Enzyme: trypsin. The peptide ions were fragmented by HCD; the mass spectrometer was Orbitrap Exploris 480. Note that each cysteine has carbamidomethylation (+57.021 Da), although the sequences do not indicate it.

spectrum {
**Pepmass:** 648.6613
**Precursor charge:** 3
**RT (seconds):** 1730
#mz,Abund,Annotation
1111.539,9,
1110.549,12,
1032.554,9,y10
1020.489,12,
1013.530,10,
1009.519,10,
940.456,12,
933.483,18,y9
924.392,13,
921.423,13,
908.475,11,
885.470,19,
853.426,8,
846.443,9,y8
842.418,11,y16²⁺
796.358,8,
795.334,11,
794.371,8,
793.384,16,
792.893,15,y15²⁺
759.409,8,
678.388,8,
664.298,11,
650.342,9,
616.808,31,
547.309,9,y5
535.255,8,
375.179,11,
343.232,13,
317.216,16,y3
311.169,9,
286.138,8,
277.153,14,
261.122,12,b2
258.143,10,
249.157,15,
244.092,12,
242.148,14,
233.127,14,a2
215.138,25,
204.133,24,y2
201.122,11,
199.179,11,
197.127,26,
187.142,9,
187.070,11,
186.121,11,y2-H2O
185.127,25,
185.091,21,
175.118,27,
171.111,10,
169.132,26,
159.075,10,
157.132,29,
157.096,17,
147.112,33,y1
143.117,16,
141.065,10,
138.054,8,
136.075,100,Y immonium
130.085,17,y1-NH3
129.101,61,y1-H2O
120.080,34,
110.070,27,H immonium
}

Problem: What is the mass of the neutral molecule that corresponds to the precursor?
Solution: Taking the proton mass 1.00728 off the m/z and then multiplying by 3 gives 1942.962 Da.

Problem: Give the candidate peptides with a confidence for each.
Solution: YPVTQGHEVSGEITELGK (0.99)

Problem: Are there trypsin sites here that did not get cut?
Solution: Zero.

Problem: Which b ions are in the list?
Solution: b2.

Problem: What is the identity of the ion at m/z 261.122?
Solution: The identity of the m/z 261.122 peak is b2: the first 2 residues (YP), charge 1+.